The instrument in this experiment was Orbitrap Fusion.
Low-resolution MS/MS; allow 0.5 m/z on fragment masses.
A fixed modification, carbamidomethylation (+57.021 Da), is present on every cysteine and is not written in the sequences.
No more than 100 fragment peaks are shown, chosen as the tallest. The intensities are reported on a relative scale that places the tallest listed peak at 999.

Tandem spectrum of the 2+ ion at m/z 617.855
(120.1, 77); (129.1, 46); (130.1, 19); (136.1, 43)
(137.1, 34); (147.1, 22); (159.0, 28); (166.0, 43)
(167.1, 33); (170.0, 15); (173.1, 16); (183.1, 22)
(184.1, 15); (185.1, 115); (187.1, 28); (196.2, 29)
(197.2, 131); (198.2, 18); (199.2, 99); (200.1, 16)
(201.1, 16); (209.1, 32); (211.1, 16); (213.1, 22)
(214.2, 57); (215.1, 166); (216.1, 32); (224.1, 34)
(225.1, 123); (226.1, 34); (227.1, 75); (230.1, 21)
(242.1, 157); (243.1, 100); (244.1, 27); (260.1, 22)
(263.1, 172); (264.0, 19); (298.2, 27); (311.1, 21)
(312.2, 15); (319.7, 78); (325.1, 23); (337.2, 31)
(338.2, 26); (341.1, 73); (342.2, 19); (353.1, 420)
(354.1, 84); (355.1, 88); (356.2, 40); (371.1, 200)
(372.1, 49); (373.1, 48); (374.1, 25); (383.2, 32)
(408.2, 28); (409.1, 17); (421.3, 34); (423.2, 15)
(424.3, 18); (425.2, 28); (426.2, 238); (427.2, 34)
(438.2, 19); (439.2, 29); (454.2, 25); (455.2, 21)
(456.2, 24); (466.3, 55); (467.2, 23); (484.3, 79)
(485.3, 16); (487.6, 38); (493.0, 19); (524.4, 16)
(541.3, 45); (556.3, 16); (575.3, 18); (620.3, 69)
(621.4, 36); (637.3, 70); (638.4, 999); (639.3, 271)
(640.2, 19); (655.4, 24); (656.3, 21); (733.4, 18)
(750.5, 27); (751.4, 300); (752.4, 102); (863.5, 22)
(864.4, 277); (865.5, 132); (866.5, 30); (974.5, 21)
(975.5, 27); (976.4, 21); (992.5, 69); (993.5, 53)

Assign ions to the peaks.
y1 at 185.1, y2 at 298.2, y3 at 426.2, y4 at 541.3, y5 at 638.4, y6 at 751.4, y7 at 864.4, y8 at 992.5, b2 at 243.1, b3 at 371.1, b4 at 484.3, y3-H2O at 408.2, y5-H2O at 620.3, y8-H2O at 974.5, y8-NH3 at 975.5, b2-H2O at 225.1, b3-H2O at 353.1, b4-H2O at 466.3, a2 at 215.1, a4 at 456.2, b3 13C at 372.1, y3 13C at 427.2, b4 13C at 485.3, y5 13C at 639.3, y6 13C at 752.4, y7 13C at 865.5, y8-NH3 13C at 976.4, y8 13C at 993.5

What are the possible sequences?
ELQLIPDQLR[+10.0083]
Confidence: high, 99%

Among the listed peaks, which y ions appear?
y1, y2, y3, y4, y5, y6, y7 and y8.

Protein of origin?
Nuclear pore complex protein Nup88 (NUP88, Q99567), residues 664 to 673.

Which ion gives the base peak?
Peak m/z 638.4 -> y5: the last 5 residues (PDQLR), charge 1+.